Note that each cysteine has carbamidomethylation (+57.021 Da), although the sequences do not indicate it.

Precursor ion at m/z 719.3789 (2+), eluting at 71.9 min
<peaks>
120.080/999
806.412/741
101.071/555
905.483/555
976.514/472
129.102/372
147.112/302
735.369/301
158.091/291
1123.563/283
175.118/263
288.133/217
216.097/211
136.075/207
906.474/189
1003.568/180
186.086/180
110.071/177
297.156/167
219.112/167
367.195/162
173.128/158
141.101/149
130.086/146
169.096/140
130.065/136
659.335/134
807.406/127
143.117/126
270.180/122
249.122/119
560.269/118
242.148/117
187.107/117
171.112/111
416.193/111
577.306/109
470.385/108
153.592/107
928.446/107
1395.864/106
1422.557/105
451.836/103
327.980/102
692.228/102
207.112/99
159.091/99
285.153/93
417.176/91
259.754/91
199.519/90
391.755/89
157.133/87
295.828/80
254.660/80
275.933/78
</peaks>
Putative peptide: VSQFAVASALMASR
Confidence in the match: 0.99
PTMs: none; Calculated monoisotopic mass: 1436.7446 Da; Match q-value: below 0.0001; Source protein: 3-oxoacyl-[acyl-carrier-protein] synthase 2 (fabF, A0A0K2G7X6); Species: Nitrospira moscoviensis; Order not shown by the fragments: V1-S2, S8-A9, L10-S13
Peak assignments: 101.071 -> imm Q, 120.080 -> imm F, 158.091 -> y1-NH3+, 169.096 -> b2-H2O+, 175.118 -> y1+, 187.107 -> b2+, 242.148 -> int(AVA), 297.156 -> b3-H2O+, 577.306 -> y5+, 735.369 -> y7+, 806.412 -> y8+, 905.483 -> y9+, 976.514 -> y10+, 1123.563 -> y11+

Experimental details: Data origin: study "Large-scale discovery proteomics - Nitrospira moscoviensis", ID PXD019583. Source species: Nitrospira moscoviensis. Cleavage enzyme: trypsin. Instrument: Q Exactive.